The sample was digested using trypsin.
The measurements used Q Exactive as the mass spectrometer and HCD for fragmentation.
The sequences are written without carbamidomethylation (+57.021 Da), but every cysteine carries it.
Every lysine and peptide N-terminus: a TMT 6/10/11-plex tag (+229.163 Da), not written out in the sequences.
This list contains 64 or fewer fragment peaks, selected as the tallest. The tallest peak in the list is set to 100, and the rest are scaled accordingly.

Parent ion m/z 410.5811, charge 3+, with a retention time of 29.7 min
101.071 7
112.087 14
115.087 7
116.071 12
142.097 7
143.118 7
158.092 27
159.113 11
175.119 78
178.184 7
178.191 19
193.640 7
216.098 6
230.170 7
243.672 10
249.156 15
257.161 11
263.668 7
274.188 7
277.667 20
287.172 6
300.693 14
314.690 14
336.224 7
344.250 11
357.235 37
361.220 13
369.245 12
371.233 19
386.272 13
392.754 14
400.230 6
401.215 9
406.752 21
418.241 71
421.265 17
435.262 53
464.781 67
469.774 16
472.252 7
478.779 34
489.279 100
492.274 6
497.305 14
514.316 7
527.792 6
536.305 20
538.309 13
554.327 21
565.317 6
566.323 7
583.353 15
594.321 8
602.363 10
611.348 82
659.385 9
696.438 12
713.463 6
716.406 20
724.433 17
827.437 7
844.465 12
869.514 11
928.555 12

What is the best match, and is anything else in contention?
RQGGLAGSVR (confidence 0.99)

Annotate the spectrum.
{"imm. Q": 101.07, "imm. R-NH3": 112.09, "y1-NH3": 158.09, "y1": 175.12, "b1^2": 193.64, "internal AGS": 216.10, "cleaved tag": 230.17, "b2-NH3^2": 249.16, "y2-NH3": 257.16, "y2": 274.19, "b3-NH3^2": 277.67, "b4^2": 314.69, "y3": 361.22, "b5^2": 371.23, "b1": 386.27, "y4-H2O": 400.23, "y4-NH3": 401.22, "b6^2": 406.75, "y4": 418.24, "b7^2": 435.26, "b8-H2O^2": 469.77, "y5-NH3": 472.25, "b8^2": 478.78, "y5": 489.28, "b2-NH3": 497.31, "b3-NH3": 554.33, "y6": 602.36, "b4-NH3": 611.35, "y7": 659.39, "y8": 716.41, "b5-NH3": 724.43, "y9-NH3": 827.44, "y9": 844.47, "b7": 869.51}

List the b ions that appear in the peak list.
b1, b4, b5, b6, b7 and b8.

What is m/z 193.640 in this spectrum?
Peak m/z 193.640 -> b1^2: the first residue (R), charge 2+.

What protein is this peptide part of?
Caveolae-associated protein 3 (CAVIN3, Q969G5), residues 49 to 58.

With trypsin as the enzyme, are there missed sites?
1 missed, following R1.